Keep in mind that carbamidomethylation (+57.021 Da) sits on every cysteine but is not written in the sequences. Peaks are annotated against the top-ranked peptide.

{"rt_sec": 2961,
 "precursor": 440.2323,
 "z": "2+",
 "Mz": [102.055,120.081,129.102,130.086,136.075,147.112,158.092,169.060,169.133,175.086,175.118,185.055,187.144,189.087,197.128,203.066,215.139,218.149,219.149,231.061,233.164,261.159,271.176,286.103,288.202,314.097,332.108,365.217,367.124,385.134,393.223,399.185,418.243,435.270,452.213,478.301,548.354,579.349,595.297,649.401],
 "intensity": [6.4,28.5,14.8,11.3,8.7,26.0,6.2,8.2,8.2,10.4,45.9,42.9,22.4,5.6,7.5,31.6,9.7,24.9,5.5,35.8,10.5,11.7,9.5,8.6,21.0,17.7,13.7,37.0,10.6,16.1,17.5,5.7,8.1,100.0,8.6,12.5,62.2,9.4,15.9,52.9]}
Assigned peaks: 175.118 y1 +R; 288.202 y2 +L; 435.270 y3 +F; 548.354 y4 +L; 649.401 y5 +T; 231.061 b2 +DD; 332.108 b3 +T; 158.092 y1-NH3; 271.176 y2-NH3; 418.243 y3-NH3; 314.097 b3-H2O; 203.066 a2; 187.144 internal-TL-CO; 197.128 internal-TL-H2O; 215.139 internal-TL; 233.164 internal-LF-CO; 261.159 internal-LF; 120.081 imm. F
Sequence: DDTLFLR [99%]
Mods: none
Molecular formula: C39H62N10O13
Calculated mass: 878.4498 Da
Cleavages seen: 5 of 6
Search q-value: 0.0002
Residues the ladder does not order: none

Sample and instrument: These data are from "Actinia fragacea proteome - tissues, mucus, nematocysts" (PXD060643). The sample was sourced from Actinia fragacea. Recorded for this sample: material: nematocysts; extract: SDT buffer protein extract, trypsin digest. For digestion, trypsin was used. The data come from Q Exactive HF.